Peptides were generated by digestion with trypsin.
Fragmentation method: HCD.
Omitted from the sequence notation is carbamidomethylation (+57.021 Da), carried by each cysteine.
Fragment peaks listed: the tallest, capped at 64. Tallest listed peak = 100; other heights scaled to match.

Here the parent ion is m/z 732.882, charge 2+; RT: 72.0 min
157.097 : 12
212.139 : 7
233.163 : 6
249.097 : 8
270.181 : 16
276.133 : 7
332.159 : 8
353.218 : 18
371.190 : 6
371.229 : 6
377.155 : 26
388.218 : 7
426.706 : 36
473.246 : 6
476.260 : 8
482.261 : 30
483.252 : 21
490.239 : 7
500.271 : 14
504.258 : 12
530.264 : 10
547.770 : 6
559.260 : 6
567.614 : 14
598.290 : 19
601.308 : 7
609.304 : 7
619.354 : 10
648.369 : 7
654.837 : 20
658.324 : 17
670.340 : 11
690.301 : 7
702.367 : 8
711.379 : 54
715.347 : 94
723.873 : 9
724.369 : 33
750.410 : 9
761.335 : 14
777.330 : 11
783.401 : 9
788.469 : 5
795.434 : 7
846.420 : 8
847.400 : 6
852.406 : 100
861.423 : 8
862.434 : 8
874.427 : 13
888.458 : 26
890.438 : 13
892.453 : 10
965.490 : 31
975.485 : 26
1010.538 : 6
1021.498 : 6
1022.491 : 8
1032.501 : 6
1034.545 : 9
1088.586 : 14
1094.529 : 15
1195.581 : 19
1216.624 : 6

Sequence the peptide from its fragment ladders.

With a charge of 2+, the precursor at m/z 732.882 amounts to 1463.749 Da as a neutral molecule.

Here is the y series, read from the C-terminus and starting from water plus a proton (19.018):
y ion 473.246: +454.228 = a stretch that the mass alone does not identify
y ion 530.264: +57.018 = G
y ion 601.308: +71.044 = A
y ion 658.324: +57.016 = G
y ion 715.347: +57.023 = G
y ion 852.406: +137.059 = H
y ion 965.490: +113.084 = L/I
y ion 1094.529: +129.039 = E
y ion 1195.581: +101.052 = T
Remainder from the last y ion to MH+: 269.18 = tentatively L/I + R, order unknown

b ladder as read from the N-terminus, with a proton (1.007) as the base:
b ion 157.097: +156.090 = tentatively R, or G + V, order unknown
b ion 270.181: +113.084 = L/I
b ion 371.229: +101.048 = T
b ion 500.271: +129.042 = E
b ion 750.410: +250.139 = tentatively H + L/I, order unknown

Result: <gap 156.090>LTELHGGAG<gap 454.228>, incomplete where a mass is shown. L is written for L/I.

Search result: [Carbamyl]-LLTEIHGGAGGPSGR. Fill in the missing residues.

- [Carbamyl]-L: calculated 156.090, observed 156.090
- GPSGR: calculated 454.229, observed 454.228
Whole peptide: calculated 1463.748 Da, measured 1463.749.

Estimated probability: 0.99
Annotation: y10 = 852.406; y9 = 715.347; y10(2+) = 426.706; prec-NH3(2+) = 724.369; y11 = 965.490; b4-H2O = 482.261; y11(2+) = 483.252; y14(2+) = 654.837; y13(2+) = 598.290; y13 = 1195.581; b3-H2O = 353.218; y8 = 658.324; b2 = 270.181; y12 = 1094.529; b4 = 500.271; b1 = 157.097; y6 = 530.264; b6 = 750.410; prec-H2O(2+) = 723.873; y7 = 601.308; y12(2+) = 547.770; y5 = 473.246; b3 = 371.229